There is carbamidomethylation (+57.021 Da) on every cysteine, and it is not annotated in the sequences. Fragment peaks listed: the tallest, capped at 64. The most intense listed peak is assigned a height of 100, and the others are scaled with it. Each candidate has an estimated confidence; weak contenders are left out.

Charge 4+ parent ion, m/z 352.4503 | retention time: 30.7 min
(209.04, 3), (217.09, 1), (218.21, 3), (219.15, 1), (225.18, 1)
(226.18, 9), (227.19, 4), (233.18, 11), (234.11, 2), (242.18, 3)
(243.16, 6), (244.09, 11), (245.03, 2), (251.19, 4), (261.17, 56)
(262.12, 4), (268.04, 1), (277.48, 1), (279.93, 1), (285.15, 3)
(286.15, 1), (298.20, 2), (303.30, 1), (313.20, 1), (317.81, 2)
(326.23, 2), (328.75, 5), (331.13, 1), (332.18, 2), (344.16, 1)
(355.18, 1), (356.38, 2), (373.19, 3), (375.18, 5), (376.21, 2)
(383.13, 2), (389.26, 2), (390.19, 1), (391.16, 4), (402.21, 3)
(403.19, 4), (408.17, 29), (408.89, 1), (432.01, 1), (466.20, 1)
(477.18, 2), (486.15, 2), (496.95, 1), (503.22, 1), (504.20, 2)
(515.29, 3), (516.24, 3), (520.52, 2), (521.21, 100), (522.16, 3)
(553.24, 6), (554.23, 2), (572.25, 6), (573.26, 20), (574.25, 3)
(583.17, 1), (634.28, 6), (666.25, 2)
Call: LFHETIISYKR [fairly confident, 95%]
Modified residues: none
Calculated mass: 1405.7718 Da
Bond coverage: 2 of 10
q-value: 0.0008
Measured neutral mass: 1405.772 Da
Assignments:
  666.25 y5
  261.17 b2 +LF
  243.16 b2-18
  244.09 b2-17
  233.18 a2

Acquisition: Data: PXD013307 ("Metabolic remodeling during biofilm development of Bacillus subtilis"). organism=Bacillus subtilis subsp. subtilis NCIB 3610 = ATCC 6051 = DSM 10. Sample details: strain: NCIB 3610; material: pellicle biofilm cells; time: 32 h. Digest: trypsin. The spectra were recorded with HCD fragmentation. Fragment m/z values are accurate only to about 0.5.